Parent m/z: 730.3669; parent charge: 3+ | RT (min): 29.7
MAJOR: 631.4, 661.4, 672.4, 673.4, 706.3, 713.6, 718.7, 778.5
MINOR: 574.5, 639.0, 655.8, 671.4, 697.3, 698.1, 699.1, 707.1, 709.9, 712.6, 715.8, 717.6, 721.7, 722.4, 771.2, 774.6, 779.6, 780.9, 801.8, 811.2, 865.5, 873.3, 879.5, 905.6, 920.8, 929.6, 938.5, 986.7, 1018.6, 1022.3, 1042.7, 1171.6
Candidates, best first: {"KYISNNQGIEYTFDIANAK": "confident"}
Mods: none; Molecular formula: C98H149N25O32; Protein: Putative adhesin like-protein P146 (MHJ_0663, Q4A925); Position in protein: 515-533; Residues whose order the peaks leave open: K1-Q7, D14-A16, A18-K19
Identified fragments: y6 at 631.4, y7 at 778.5, y8 at 879.5, y9 at 1042.7, y10 at 1171.6, y12^2+ at 671.4, b8 at 905.6, b9 at 1018.6, b10^2+ at 574.5, b11^2+ at 655.8, b12^2+ at 706.3, b16^2+ at 929.6, b17^2+ at 986.7, b18^2+ or y18-18^2+ at 1022.3, y7 13C at 779.6

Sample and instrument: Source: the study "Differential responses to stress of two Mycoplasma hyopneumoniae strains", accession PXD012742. Species listed for the study: Mesomycoplasma hyopneumoniae J and Mesomycoplasma hyopneumoniae 7448. Sample details: strain: 7448; treatment: control (no stress). For digestion, trypsin was used. MS2 spectra: CID, acquired on LTQ Orbitrap Elite. Expect fragment mass errors of up to 0.5 m/z.